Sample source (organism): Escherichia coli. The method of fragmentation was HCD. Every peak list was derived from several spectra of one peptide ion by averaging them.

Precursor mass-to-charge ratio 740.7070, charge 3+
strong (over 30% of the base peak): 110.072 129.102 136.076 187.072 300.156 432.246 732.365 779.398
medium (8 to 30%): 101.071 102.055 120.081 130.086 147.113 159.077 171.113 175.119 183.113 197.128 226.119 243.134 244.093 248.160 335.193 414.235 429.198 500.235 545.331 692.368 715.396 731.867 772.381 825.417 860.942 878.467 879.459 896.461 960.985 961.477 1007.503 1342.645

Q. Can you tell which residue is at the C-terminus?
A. Lysine, written K.

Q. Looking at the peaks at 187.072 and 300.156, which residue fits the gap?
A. gap=113.084; residue=leucine or isoleucine (L/I); residue mass=113.084

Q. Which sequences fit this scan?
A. DALEAAGLKADSAEVSM(ox)IPSTK (99%)

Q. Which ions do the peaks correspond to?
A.
y1: 147.11
y2: 248.16
y3: 335.19
y4: 432.25
y5: 545.33
y6: 692.37
y7: 779.40
y8: 878.47
y9: 1007.50
y16^2: 825.42
y17^2: 860.94
y18^2: 896.46
y19^2: 960.99
b2: 187.07
b3: 300.16
b4: 429.20
b5: 500.24
b14: 1342.65
y1-H2O: 129.10
y1-NH3: 130.09
y4-H2O: 414.24
y7-CH4SO: 715.40
a2: 159.08
internal GL: 171.11
internal LE: 243.13
imm(E): 102.06
y8 iso1: 879.46
y19^2 iso1: 961.48